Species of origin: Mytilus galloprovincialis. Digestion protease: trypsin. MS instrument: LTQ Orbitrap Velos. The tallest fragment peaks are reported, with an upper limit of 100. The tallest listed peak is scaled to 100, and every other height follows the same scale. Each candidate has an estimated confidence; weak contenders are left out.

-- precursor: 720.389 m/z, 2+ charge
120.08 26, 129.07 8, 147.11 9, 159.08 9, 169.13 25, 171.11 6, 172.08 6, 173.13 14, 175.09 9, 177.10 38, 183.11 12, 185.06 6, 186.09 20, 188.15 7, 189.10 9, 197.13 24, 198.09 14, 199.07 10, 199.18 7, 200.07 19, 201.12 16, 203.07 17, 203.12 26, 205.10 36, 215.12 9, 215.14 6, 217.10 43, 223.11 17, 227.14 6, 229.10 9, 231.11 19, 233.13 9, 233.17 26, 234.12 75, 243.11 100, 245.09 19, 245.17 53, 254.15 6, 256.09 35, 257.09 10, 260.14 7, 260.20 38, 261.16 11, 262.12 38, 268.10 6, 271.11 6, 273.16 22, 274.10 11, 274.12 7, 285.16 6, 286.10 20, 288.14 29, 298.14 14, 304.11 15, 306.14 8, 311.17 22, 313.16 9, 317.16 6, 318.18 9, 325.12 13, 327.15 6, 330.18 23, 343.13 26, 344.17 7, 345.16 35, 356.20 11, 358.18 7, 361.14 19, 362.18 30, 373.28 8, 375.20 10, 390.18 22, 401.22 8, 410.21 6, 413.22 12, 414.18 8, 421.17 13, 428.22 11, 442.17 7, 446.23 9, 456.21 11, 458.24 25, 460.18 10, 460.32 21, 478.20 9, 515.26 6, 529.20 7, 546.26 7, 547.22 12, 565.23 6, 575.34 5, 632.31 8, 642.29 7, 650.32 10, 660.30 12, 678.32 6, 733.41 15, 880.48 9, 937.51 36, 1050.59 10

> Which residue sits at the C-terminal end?
K (lysine).

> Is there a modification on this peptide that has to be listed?
No, there is none to report.

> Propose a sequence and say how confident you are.
GANFLGFGTDSIIK
Confidence: very strong

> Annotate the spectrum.
147.11 -> y1; 260.20 -> y2; 373.28 -> y3; 460.32 -> y4; 575.34 -> y5; 733.41 -> y7; 880.48 -> y8; 937.51 -> y9; 1050.59 -> y10; 129.07 -> b2; 243.11 -> b3; 390.18 -> b4; 215.12 -> a3; 362.18 -> a4; 120.08 -> imm(F)

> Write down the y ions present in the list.
y1, y2, y3, y4, y5, y7, y8, y9 and y10.

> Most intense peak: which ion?
mz=243.11; ion=b3; description=the first 3 residues (GAN), charge 1+